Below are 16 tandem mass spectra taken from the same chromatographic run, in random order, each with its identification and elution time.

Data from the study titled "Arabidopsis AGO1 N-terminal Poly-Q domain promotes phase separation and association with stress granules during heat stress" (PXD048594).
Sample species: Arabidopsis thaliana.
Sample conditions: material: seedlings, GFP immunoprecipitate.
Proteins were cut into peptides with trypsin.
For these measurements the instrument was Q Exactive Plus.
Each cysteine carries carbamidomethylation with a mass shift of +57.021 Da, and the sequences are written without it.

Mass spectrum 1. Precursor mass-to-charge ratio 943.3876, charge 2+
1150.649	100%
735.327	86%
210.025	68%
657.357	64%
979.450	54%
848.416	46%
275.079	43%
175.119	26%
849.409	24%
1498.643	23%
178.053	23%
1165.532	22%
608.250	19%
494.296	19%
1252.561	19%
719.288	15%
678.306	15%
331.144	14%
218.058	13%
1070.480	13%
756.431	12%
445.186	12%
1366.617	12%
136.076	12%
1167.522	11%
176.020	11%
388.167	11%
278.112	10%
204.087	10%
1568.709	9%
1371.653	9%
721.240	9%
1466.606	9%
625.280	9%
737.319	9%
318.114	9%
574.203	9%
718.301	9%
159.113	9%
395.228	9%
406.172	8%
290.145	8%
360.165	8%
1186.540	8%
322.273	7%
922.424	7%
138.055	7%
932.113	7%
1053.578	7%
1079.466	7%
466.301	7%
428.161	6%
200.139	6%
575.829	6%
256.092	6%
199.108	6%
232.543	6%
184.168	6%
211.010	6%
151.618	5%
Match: MGEDSNSWMLGGTTEDR (prob. 99%)
Annotated peaks: y1 (175.119); y2 (290.145); b3 (318.114); y6 (678.306); y7-NH3 (718.301); b7 (721.240); y7 (735.327); y8 (848.416); y9 (979.450); y10 (1165.532); y11 (1252.561); y12 (1366.617)
Probable co-eluting peptide: CGINYQPPTVVPGGDLAK, charge 2, m/z 943.48; its peaks: b2 (218.058); b3 (331.144); b4 (445.186); b5 (608.250); y7 (657.357); y8 (756.431); y12 (1150.649)
RT: 103.4 min

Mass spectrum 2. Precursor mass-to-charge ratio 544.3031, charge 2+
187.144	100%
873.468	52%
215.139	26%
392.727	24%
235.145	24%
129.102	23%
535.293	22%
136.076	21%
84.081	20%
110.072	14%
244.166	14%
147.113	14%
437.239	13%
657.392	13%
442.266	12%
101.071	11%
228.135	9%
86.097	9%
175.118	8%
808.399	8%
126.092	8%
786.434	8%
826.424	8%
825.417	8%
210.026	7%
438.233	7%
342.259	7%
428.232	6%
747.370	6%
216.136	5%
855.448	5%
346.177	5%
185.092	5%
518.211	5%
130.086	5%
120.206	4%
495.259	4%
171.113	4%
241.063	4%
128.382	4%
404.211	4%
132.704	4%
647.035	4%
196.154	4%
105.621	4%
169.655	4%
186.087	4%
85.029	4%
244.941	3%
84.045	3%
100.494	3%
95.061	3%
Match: TLSESKPTPK (prob. 99%)
Annotated peaks: E-H2O immonium (84.045); K-NH3 immonium (84.081); L/I immonium (86.097); y1-H2O (129.102); y1-NH3 (130.086); y1 (147.113); a2 (187.144); b2 (215.139); internal SK (216.136); y2 (244.166); y8-H2O²⁺ (428.232); y8²⁺ (437.239); y4 (442.266); parent-H2O²⁺ (535.293); y6 (657.392); y7 (786.434); b8-H2O (826.424); y8-H2O (855.448); y8 (873.468)
RT: 22.8 min

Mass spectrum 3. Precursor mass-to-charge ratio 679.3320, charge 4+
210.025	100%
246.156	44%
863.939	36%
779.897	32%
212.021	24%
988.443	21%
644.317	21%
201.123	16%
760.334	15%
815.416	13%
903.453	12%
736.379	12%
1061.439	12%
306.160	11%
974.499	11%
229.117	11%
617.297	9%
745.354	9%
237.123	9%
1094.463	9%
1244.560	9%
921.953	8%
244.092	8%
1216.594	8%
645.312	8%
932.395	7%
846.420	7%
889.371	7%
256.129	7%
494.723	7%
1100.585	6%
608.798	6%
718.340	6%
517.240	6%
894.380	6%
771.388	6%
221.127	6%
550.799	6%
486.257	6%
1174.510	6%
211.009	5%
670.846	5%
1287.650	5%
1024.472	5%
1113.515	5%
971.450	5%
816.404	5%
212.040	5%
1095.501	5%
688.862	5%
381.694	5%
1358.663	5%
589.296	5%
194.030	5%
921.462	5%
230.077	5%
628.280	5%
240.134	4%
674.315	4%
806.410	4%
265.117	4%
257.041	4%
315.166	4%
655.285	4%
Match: VEKEMGAQDPASIAANQAGKEEVDAR (prob. 99%)
Annotated peaks: a2 (201.123); b2 (229.117); internal QD (244.092); y2 (246.156); internal PAS (256.129); internal GKE (315.166); b4 (486.257); b9²⁺ (494.723); y5 (589.296); y11²⁺ (608.798); b5 (617.297); y12²⁺ (644.317); b6 (674.315); y6 (718.340); y14²⁺ (736.379); b7 (745.354); y15-NH3²⁺ (771.388); y15²⁺ (779.897); y16-H2O²⁺ (806.410); y16²⁺ (815.416); y7 (846.420); y17²⁺ (863.939); y8 (903.453); y18²⁺ (921.462); y9 (974.499); b9 (988.443); y11 (1216.594); y12 (1287.650); y13 (1358.663)
RT: 90.5 min

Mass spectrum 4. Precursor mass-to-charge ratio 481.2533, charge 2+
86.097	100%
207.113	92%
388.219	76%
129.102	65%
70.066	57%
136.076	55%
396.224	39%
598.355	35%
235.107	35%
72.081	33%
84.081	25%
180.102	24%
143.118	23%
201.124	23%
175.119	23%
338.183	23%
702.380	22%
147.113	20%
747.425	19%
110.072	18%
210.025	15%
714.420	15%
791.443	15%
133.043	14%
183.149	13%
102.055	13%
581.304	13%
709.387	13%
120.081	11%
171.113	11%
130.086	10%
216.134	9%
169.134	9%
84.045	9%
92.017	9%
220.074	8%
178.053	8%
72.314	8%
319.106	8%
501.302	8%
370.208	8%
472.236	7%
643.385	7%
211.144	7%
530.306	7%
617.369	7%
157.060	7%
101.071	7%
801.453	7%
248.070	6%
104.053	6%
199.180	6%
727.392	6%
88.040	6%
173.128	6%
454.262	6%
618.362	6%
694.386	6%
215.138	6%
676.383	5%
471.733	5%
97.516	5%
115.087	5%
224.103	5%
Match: AYEPLPGSK (prob. 99%)
Annotated peaks: P immonium (70.066); E-H2O immonium (84.045); K-NH3 immonium (84.081); L/I immonium (86.097); E immonium (102.055); y1-H2O (129.102); y1-NH3 (130.086); Y immonium (136.076); y1 (147.113); internal PL-CO (183.149); a2 (207.113); internal PL (211.144); y2-H2O (216.134); b2 (235.107); y4-H2O (370.208); y4 (388.219); y5 (501.302); y6 (598.355); y7-H2O (709.387); y7 (727.392)
RT: 52.6 min

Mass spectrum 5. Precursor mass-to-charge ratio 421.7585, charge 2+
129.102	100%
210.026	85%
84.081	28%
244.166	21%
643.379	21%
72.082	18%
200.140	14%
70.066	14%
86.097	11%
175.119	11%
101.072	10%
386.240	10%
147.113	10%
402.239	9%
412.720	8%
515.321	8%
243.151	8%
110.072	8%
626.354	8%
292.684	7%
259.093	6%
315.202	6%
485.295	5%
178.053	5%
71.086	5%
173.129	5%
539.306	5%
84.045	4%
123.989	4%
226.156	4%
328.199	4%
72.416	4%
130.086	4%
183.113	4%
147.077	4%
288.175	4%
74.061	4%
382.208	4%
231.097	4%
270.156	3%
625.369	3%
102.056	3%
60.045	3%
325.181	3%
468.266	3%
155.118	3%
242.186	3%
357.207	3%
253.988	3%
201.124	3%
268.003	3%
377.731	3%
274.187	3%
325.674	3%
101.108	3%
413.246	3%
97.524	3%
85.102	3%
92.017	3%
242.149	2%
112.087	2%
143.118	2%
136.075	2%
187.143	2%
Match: AKQLSAPK (prob. 99%)
Annotated peaks: S immonium (60.045); P immonium (70.066); Q-NH3 immonium (84.045); K-NH3 immonium (84.081); L/I immonium (86.097); Q immonium (101.072); K immonium (101.108); y1-H2O (129.102); y1-NH3 (130.086); y1 (147.113); b2-NH3 (183.113); b2 (200.140); y2-H2O (226.156); y2 (244.166); y3 (315.202); b3 (328.199); y7-NH3²⁺ (377.731); y7²⁺ (386.240); y4 (402.239); parent-NH3²⁺ (413.246); y5 (515.321); y6-H2O (625.369); y6-NH3 (626.354); y6 (643.379)
RT: 21.8 min

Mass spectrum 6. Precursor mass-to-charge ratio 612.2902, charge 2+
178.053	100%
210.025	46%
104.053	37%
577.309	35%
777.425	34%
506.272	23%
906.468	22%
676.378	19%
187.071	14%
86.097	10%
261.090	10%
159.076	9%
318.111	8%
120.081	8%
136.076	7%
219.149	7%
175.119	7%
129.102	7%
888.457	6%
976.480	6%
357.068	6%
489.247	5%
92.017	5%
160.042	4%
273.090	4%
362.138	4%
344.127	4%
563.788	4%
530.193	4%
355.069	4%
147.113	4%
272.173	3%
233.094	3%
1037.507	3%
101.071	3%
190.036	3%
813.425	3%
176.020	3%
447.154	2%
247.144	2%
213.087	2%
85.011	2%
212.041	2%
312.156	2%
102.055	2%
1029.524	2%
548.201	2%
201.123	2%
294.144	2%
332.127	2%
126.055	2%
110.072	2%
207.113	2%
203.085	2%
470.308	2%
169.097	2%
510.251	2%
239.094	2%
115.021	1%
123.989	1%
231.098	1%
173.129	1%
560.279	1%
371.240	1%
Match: DAMETVAPYAR (prob. 99%)
Annotated peaks: E immonium (102.055); M immonium (104.053); Y immonium (136.076); a2 (159.076); internal AP (169.097); internal TV-CO (173.129); y1 (175.119); b2 (187.071); internal TV (201.123); internal AM (203.085); internal ET-H2O (213.087); internal ET (231.098); internal ME-CO (233.094); internal ME (261.090); b3 (318.111); internal AME (332.127); internal MET-H2O (344.127); internal MET (362.138); b4 (447.154); y4-NH3 (489.247); y4 (506.272); y9-H2O²⁺ (510.251); b5-H2O (530.193); b5 (548.201); y5-NH3 (560.279); y5 (577.309); y6 (676.378); y7 (777.425); y8-H2O (888.457); y8 (906.468); y9 (1037.507)
Probable co-eluting peptide: FVYNNDVVPR, charge 2, m/z 611.81; its peaks: b2 (247.144); y2 (272.173); y3 (371.240); y4 (470.308); y7 (813.425); y8 (976.480)
RT: 81.8 min

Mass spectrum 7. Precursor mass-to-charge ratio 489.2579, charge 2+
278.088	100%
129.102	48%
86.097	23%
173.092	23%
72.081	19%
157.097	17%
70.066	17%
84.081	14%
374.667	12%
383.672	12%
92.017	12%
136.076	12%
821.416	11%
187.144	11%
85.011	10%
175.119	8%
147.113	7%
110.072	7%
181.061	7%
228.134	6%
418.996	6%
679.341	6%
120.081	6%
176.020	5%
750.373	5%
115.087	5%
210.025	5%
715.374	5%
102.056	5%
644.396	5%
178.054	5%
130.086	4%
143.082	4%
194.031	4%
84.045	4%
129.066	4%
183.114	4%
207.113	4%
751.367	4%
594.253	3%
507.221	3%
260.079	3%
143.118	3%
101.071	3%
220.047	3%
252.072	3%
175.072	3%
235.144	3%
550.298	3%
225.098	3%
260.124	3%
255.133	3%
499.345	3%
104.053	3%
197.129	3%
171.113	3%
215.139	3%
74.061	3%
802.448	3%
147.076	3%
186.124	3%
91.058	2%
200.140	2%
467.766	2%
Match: GVAAENAFAK (prob. 99%)
Annotated peaks: V immonium (72.081); E-H2O immonium (84.045); K-NH3 immonium (84.081); E immonium (102.056); F immonium (120.081); a2 (129.102); y1-NH3 (130.086); y1 (147.113); b2 (157.097); a3 (200.140); b3 (228.134); y5 (550.298); y6 (679.341); y7 (750.373); y8 (821.416)
RT: 52.6 min

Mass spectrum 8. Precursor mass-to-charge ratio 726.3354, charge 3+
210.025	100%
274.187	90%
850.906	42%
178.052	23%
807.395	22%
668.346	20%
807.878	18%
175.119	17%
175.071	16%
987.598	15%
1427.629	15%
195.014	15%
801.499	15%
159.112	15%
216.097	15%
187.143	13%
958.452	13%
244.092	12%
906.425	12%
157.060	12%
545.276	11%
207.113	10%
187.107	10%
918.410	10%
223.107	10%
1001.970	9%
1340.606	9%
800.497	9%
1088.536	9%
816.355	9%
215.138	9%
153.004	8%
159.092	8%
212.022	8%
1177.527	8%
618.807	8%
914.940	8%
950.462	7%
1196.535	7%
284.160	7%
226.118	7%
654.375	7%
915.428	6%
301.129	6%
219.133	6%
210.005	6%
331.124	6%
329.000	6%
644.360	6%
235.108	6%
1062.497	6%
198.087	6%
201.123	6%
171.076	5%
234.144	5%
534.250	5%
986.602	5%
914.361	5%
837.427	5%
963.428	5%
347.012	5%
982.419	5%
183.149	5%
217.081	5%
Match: SSSSQSYDVFPNFRGEDVR (prob. 99%)
Annotated peaks: b2-H2O (157.060); b2 (175.071); y1 (175.119); b3-H2O (244.092); y2 (274.187); b4-H2O (331.124); y9²⁺ (545.276); y10²⁺ (618.807); y11²⁺ (668.346); y13²⁺ (807.395); y14²⁺ (850.906); y15-NH3²⁺ (906.425); y15²⁺ (914.940); y16²⁺ (958.452); y17²⁺ (1001.970)
RT: 111.5 min

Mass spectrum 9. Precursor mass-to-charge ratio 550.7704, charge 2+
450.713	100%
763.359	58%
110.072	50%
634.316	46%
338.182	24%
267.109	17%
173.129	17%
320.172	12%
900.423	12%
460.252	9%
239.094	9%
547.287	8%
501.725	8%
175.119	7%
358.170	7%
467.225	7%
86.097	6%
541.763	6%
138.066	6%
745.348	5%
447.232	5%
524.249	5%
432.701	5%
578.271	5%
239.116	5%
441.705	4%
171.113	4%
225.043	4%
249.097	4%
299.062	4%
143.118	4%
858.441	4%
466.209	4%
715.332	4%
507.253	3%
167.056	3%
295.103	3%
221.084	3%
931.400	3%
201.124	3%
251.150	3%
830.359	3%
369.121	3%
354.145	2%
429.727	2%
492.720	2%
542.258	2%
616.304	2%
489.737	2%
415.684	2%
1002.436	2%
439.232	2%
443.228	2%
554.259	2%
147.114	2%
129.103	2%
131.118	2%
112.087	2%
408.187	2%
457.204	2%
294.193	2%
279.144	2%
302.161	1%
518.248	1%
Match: SLHESSPSTR (prob. 99%)
Annotated peaks: L/I immonium (86.097); H immonium (110.072); R-NH3 immonium (112.087); a2 (173.129); y1 (175.119); b2 (201.124); internal HE-CO (239.116); internal HE-H2O (249.097); internal LH (251.150); internal HE (267.109); b3-H2O (320.172); b3 (338.182); a4 (439.232); y8-H2O²⁺ (441.705); y4-NH3 (443.228); y8²⁺ (450.713); y4 (460.252); b4 (467.225); y9²⁺ (507.253); parent-H2O²⁺ (541.763); parent-NH3²⁺ (542.258); y5 (547.287); b5 (554.259); y6-H2O (616.304); y6 (634.316); y7-H2O (745.348); y7 (763.359); y8 (900.423)
Probable co-eluting peptide: VATDHMGQSR, charge 2, m/z 551.26; its peaks: b2 (171.113); y4 (447.232); b5 (524.249); y5 (578.271); y6 (715.332); y7 (830.359); y8 (931.400)
RT: 22.3 min

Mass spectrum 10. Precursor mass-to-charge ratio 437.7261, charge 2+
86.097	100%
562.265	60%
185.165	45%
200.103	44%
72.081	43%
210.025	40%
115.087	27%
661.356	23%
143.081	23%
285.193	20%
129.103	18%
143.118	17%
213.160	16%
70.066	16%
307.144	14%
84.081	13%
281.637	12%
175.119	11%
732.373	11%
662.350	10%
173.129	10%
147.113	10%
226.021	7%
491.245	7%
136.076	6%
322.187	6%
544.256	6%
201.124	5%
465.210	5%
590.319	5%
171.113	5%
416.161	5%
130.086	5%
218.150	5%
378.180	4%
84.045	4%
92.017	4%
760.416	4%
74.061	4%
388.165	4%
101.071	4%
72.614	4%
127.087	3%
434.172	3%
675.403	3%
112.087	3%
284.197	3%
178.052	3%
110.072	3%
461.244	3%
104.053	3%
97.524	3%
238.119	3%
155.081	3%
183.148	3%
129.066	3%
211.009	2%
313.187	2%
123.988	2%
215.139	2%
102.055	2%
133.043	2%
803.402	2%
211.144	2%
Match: AAGLPSACK (prob. 99%)
Annotated peaks: P immonium (70.066); K-NH3 immonium (84.081); L/I immonium (86.097); internal AG-CO (101.071); a2 (115.087); internal AG (129.066); y1-H2O (129.103); y1-NH3 (130.086); C(cam) immonium (133.043); b2 (143.081); internal GL-CO (143.118); y1 (147.113); internal GL (171.113); internal LP-CO (183.148); b3 (200.103); internal LP (211.144); y5²⁺ (281.637); a4 (285.193); y2 (307.144); b4 (313.187); y3 (378.180); internal PSAC (416.161); y4 (465.210); y5-H2O (544.256); y5 (562.265); y7 (732.373); y8 (803.402)
Probable co-eluting peptide: IVAVGTDAK, charge 2, m/z 437.26; its peaks: b2 (213.160); y2 (218.150); b3 (284.197); y5 (491.245); y7 (661.356); y8 (760.416)
RT: 36.7 min

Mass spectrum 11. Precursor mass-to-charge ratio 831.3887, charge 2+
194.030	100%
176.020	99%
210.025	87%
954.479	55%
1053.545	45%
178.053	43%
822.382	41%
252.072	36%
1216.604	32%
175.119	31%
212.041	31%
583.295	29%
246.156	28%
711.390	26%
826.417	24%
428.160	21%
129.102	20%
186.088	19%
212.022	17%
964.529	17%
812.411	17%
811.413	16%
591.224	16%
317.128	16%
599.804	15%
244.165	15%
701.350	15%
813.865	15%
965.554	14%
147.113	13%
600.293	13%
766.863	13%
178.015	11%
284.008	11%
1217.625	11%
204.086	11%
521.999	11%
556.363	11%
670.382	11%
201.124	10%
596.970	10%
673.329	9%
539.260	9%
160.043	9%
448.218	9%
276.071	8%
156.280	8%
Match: EMGQYVQDKAHEAR (prob. 99%)
Annotated peaks: y1 (175.119); y2 (246.156); internal MGQ (317.128); b4-H2O (428.160); internal GQYV (448.218); y5 (583.295); b5-H2O (591.224); y10-H2O²⁺ (599.804); y10-NH3²⁺ (600.293); y12²⁺ (701.350); y6 (711.390); y13²⁺ (766.863); parent-H2O²⁺ (822.382); y7 (826.417); y8 (954.479); y9 (1053.545); y10 (1216.604)
RT: 69.3 min

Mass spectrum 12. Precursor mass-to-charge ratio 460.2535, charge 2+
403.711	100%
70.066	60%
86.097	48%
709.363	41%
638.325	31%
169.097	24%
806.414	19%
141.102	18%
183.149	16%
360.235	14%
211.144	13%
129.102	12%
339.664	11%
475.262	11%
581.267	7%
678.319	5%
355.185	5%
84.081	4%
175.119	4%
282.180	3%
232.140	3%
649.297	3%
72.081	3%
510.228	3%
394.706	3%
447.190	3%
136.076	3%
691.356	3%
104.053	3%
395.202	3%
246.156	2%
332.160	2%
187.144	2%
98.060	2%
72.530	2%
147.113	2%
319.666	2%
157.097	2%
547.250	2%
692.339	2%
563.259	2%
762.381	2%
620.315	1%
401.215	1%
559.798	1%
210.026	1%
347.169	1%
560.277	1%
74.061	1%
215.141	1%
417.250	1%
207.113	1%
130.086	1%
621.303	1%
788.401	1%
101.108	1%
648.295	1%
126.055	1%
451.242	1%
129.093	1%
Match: LPAYDGRK (prob. 99%)
Annotated peaks: P immonium (70.066); K-NH3 immonium (84.081); L/I immonium (86.097); K immonium (101.108); y1-H2O (129.102); y1-NH3 (130.086); Y immonium (136.076); internal PA-CO (141.102); y1 (147.113); internal PA (169.097); a2 (183.149); b2 (211.144); b3 (282.180); y5²⁺ (319.666); internal PAY (332.160); y6²⁺ (355.185); y3 (360.235); y7-H2O²⁺ (394.706); y7-NH3²⁺ (395.202); y7²⁺ (403.711); internal PAYD (447.190); y4 (475.262); b5 (560.277); y5-H2O (620.315); y5-NH3 (621.303); y5 (638.325); y6-H2O (691.356); y6-NH3 (692.339); y6 (709.363); y7-H2O (788.401); y7 (806.414)
RT: 41.8 min

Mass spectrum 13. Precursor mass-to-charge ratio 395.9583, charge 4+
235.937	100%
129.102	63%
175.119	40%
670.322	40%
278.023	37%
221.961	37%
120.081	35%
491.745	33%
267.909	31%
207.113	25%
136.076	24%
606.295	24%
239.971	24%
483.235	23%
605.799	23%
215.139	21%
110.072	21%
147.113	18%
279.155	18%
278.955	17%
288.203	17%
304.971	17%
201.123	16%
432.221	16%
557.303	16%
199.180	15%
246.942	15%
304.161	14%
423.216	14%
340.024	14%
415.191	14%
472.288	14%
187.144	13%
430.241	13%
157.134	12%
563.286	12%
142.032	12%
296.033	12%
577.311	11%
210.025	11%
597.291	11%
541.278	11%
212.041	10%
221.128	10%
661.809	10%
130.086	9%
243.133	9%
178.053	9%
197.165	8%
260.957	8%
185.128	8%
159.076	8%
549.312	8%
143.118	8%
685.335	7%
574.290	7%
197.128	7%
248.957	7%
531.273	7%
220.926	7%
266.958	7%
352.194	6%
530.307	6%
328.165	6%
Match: KIEEVHRDAAQER (prob. 99%)
Annotated peaks: H immonium (110.072); y1 (175.119); y2 (304.161); y8³⁺ (328.165); y3-NH3 (415.191); y7²⁺ (423.216); y3 (432.221); y8-NH3²⁺ (483.235); y8²⁺ (491.745); b9-NH3²⁺ (531.273); y9²⁺ (541.278); y5 (574.290); y10-NH3²⁺ (597.291); y10²⁺ (605.799); y10²⁺ M+1 (606.295); y11-NH3²⁺ (661.809); y11²⁺ (670.322)
RT: 70.0 min

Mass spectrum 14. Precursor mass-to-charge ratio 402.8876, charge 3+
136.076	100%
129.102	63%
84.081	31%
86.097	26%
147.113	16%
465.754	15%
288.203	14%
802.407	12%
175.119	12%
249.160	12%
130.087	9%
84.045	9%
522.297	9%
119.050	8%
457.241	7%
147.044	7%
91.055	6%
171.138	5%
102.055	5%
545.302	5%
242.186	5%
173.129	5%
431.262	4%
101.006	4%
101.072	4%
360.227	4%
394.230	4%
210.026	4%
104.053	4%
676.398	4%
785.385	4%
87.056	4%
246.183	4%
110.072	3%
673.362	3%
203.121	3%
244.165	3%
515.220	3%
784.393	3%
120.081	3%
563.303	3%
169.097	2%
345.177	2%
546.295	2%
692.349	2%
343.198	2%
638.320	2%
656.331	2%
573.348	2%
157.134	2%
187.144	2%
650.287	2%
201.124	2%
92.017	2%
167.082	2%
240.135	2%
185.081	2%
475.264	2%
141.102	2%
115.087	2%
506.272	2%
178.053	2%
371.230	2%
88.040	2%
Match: YLKEQNANVK (prob. 99%)
Annotated peaks: E-H2O immonium (84.045); K-NH3 immonium (84.081); L/I immonium (86.097); N immonium (87.056); Q immonium (101.072); E immonium (102.055); y1-H2O (129.102); y1-NH3 (130.087); Y immonium (136.076); y1 (147.113); internal LK (242.186); y2 (246.183); a2 (249.160); y3-NH3 (343.198); y3 (360.227); internal LKE (371.230); y4 (431.262); y8-NH3²⁺ (457.241); y8²⁺ (465.754); y9²⁺ (522.297); y5 (545.302); y6-NH3 (656.331); y6 (673.362); y7-H2O (784.393); y7-NH3 (785.385); y7 (802.407)
RT: 38.2 min

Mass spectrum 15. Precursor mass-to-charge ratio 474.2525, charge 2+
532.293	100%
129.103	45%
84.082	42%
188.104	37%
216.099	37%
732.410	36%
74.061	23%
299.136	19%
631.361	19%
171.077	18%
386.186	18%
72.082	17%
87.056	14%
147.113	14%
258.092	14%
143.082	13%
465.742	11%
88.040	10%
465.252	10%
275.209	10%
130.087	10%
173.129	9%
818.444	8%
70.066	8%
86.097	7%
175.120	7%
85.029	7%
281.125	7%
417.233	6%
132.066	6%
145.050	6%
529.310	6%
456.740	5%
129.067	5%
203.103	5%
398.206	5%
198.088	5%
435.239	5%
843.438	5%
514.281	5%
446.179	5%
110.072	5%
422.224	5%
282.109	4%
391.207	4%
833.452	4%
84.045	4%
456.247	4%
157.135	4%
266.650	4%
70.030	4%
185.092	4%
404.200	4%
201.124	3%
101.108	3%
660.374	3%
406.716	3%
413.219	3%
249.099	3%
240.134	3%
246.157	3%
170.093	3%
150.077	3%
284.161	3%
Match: NTTVPCKK (prob. 99%)
Annotated peaks: P immonium (70.066); V immonium (72.082); T immonium (74.061); K-NH3 immonium (84.082); a1 (87.056); K immonium (101.108); y1-H2O (129.103); y1-NH3 (130.087); y1 (147.113); internal TV-CO (173.129); internal TT-H2O (185.092); a2 (188.104); b2-H2O (198.088); internal TV (201.124); internal TT (203.103); b2 (216.099); internal PC (258.092); y4²⁺ (266.650); y2 (275.209); b3-H2O (299.136); internal PCK (386.186); b4-H2O (398.206); y7²⁺ (417.233); y3 (435.239); parent-H2O²⁺ (465.252); parent-NH3²⁺ (465.742); y4-H2O (514.281); y4 (532.293); y5 (631.361); y6 (732.410); y7 (833.452)
RT: 3.8 min

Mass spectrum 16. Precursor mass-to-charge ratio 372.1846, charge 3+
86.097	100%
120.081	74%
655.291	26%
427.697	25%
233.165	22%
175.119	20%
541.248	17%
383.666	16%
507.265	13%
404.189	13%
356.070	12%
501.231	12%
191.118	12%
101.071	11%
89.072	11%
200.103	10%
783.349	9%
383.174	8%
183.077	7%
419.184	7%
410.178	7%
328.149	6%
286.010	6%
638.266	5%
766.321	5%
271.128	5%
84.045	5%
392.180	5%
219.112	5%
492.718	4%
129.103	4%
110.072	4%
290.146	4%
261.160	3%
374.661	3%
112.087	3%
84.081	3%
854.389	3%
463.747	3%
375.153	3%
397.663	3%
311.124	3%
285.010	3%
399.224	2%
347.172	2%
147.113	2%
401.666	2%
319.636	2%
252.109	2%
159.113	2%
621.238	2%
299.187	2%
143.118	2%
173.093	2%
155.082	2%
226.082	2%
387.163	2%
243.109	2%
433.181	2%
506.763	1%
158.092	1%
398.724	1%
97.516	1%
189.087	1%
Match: LFAQNHNDR (prob. 99%)
Annotated peaks: Q-NH3 immonium (84.045); L/I immonium (86.097); Q immonium (101.071); H immonium (110.072); R-NH3 immonium (112.087); F immonium (120.081); y1-NH3 (158.092); y1 (175.119); internal FA-CO (191.118); internal AQ (200.103); internal FA (219.112); a2 (233.165); internal QN (243.109); internal NH (252.109); b2 (261.160); y4²⁺ (271.128); y2 (290.146); y5-NH3²⁺ (319.636); y5²⁺ (328.149); internal FAQ (347.172); y6-H2O²⁺ (383.174); y6-NH3²⁺ (383.666); y3-NH3 (387.163); y6²⁺ (392.180); y3 (404.189); y7-NH3²⁺ (419.184); y7²⁺ (427.697); y8-NH3²⁺ (492.718); y8²⁺ (501.231); y4 (541.248); y5-NH3 (638.266); y5 (655.291); y6-NH3 (766.321); y6 (783.349); y7 (854.389)
RT: 37.7 min